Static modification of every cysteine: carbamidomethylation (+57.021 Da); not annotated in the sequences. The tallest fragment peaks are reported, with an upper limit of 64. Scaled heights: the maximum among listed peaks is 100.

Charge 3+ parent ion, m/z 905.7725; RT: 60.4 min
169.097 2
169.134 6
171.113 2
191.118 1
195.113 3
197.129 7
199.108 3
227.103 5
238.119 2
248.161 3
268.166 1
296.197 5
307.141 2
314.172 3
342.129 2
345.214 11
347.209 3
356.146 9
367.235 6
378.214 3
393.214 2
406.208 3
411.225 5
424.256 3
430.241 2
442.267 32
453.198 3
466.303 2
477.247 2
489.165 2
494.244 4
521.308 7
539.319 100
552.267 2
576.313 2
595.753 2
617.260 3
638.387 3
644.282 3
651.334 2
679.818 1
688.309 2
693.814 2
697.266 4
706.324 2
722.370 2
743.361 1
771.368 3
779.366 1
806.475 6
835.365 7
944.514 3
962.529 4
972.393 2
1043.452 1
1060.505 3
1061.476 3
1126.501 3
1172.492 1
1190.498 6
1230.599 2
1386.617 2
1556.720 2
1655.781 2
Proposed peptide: FAKM(+15.99)PDEPEEPVVAVSS(+79.97)PAVPPPTK - 0.75 / FAKM(+15.99)PDEPEEPVVAVS(+79.97)SPAVPPPTK - 0.25
These differ only in where the modification sits.
From protein: Bromodomain-containing protein 4 (BRD4, O60885)
Organism: Homo sapiens
Measured neutral mass: 2714.296 Da
Labelled peaks, taking the likeliest candidate:
539.319,y5
442.267,y4
345.214,y3
356.146,internal-EPE
835.365,b7
521.308,y5-H2O
197.129,internal-PV
169.134,internal-PV-CO
806.475,y8
1190.498,b10
367.235,internal-PVVA
227.103,internal-EP
296.197,internal-PVV
494.244,b4
962.529,y10-H3PO4
697.266,internal-PDEPEE
1126.501,b10-CH4SO
453.198,internal-PEEP
195.113,internal-PP
644.282,b11++
771.368,b7-CH4SO
1060.505,y10
638.387,y6
199.108,internal-PT
347.209,b3
248.161,y2
424.256,y4-H2O
342.129,internal-PDE
552.267,internal-PEEPV
466.303,internal-PVVAV
1386.617,b12
595.753,b10++
169.097,internal-PA
171.113,internal-VA
688.309,b6-H2O
393.214,internal-PPPT
706.324,b6
651.334,internal-PEEPVV
1230.599,y12
1655.781,b15
1556.720,b14
489.165,internal-M(+15.99)PDE
693.814,b12++
743.361,b13++
1043.452,b9-H2O
191.118,a2
268.166,internal-PAV
1172.492,b10-H2O

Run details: The specimen is from Homo sapiens. The sample: strain: HEK293T; material: Myc-BRD4 immunoprecipitate gel band; genotype: overexpression of Myc-BRD4. The peptides result from digestion with trypsin. Instrument: Orbitrap Fusion Lumos (fragmentation by HCD).